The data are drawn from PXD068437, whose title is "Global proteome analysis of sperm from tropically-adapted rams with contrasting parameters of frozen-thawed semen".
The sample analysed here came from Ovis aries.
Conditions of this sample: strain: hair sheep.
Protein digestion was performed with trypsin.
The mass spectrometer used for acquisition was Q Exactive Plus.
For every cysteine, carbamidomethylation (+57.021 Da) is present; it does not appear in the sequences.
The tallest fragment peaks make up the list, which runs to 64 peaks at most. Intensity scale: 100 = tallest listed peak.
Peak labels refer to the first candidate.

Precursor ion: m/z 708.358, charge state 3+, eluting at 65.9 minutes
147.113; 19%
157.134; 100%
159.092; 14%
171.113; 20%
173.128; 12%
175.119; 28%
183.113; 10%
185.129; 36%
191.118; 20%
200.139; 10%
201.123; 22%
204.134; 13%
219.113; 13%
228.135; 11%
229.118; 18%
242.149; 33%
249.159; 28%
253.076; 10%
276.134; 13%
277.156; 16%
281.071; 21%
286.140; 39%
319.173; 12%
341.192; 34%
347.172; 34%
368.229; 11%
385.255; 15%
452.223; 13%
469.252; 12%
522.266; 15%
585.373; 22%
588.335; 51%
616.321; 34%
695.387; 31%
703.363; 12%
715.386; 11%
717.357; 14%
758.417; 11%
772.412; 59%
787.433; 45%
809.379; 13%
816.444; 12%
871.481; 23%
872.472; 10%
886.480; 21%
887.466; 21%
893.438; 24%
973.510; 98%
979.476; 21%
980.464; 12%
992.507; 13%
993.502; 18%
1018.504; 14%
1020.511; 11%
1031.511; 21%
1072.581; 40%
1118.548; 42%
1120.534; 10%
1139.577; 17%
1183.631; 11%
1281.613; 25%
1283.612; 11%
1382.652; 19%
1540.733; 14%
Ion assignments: 147.113 y1, 157.134 a2, 185.129 b2, 204.134 y2, 242.149 b3, 286.140 int. GID, 341.192 y3, 452.223 y4-NH3, 469.252 y4, 616.321 y5, 715.386 y6, 772.412 y7, 871.481 y8, 980.464 b19-NH3²⁺, 1031.511 y9, 1118.548 y10, 1281.613 y11, 1382.652 y12, 1540.733 y14
Candidates:
* AIGIDLGTTYSCVGVFQHGK - secure, 99%
Modifications: only the fixed ones | Formula: C94H147N25O29S | Intensity explained: 38% | Bonds covered: 15 of 19 | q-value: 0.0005 | Stretches of unproven order: A1-I2, I4-L6, G7-T8